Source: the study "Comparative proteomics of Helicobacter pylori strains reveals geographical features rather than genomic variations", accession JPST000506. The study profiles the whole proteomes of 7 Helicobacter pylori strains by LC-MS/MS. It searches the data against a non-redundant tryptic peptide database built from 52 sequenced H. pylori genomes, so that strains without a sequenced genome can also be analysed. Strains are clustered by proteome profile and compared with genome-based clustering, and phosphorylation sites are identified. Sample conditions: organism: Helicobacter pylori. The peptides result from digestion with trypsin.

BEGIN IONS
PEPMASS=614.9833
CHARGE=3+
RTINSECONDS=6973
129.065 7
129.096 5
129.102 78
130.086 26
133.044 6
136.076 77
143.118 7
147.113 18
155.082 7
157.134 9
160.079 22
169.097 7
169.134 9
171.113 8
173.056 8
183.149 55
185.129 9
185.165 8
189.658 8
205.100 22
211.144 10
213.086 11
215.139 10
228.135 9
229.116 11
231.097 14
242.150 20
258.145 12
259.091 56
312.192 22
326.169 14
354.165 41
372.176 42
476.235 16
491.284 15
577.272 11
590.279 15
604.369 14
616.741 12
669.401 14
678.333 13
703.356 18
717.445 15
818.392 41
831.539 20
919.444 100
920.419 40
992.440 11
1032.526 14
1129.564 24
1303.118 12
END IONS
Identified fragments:
y1 +K 147.113
y4 +AEE 476.235
y5 +N 590.279
y6 +L 703.356
y7 +N[+0.9840] 818.392
y8 +T 919.444
y9 +L 1032.526
y10 +P 1129.564
b2 +EE 259.091
b3 +I 372.176
y1-H2O 129.102
y1-NH3 130.086
y2-H2O 258.145
b3-H2O 354.165
a2 231.097
PL-CO internal 183.149
PL internal 211.144
LT internal 215.139
LN internal 228.135
N[+0.9840]L internal 229.116
LQ internal 242.150
TPL internal 312.192
Possible sequences:
- EEILQTPLTN[+0.9840]LNAEEK (prob. 99%)
Mods: deamidation on N10
Bonds covered: 10 of 15
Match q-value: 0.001
Source protein: Arginine--tRNA ligase (argS, A0ABD7CB66)
Location: 442-457
Taxon: Helicobacter pylori
Residues the ladder does not order: L4-T6, A13-E15